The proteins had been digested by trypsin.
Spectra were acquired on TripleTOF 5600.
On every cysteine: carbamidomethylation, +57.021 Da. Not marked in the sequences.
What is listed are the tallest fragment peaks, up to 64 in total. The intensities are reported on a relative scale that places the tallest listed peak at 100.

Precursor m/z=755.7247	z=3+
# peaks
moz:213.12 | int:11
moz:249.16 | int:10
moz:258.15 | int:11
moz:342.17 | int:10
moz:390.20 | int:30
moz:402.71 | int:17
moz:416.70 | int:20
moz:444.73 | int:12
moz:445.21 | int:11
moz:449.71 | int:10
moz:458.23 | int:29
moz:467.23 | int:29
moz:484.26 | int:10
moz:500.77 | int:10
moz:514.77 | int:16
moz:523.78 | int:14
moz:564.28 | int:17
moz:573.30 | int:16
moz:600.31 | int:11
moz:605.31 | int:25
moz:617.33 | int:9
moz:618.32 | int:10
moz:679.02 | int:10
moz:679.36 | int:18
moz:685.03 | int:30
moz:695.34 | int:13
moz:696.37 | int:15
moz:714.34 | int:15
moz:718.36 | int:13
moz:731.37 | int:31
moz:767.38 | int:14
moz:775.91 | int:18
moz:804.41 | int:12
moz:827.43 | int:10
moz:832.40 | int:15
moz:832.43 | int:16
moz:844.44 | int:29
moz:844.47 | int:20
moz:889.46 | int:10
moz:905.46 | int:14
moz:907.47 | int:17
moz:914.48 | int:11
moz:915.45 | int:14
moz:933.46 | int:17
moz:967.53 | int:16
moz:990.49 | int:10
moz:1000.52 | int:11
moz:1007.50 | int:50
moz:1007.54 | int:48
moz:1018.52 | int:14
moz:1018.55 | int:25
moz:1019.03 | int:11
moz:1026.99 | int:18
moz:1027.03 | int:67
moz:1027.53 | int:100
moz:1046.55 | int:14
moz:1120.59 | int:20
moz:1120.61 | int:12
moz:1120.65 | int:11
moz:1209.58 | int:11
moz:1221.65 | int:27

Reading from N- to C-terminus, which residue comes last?
Residue: lysine (K).

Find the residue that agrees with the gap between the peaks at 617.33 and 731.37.
The step is 114.04; asparagine (N) has residue mass 114.04 and matches it.

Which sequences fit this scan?
1) [Acetyl]-AVPETRPNHTIYINNLNEK (prob. 0.99)

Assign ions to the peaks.
213.12 (b2) | 342.17 (internal INN) | 390.20 (y3) | 564.28 (b10-H2O++) | 573.30 (b10++) | 600.31 (y5-NH3) | 617.33 (y5) | 696.37 (b6) | 714.34 (y6-NH3) | 731.37 (y6) | 827.43 (y7-NH3) | 844.44 (y7) | 889.46 (b8-H2O) | 905.46 (y15-NH3++) | 907.47 (b8) | 990.49 (y8-NH3) | 1007.50 (y8) | 1018.52 (y17-NH3++) | 1027.03 (y17++) | 1027.53 (y17++ 13C) | 1120.59 (y9) | 1221.65 (y10)

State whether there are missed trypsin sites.
Missed cleavages: none.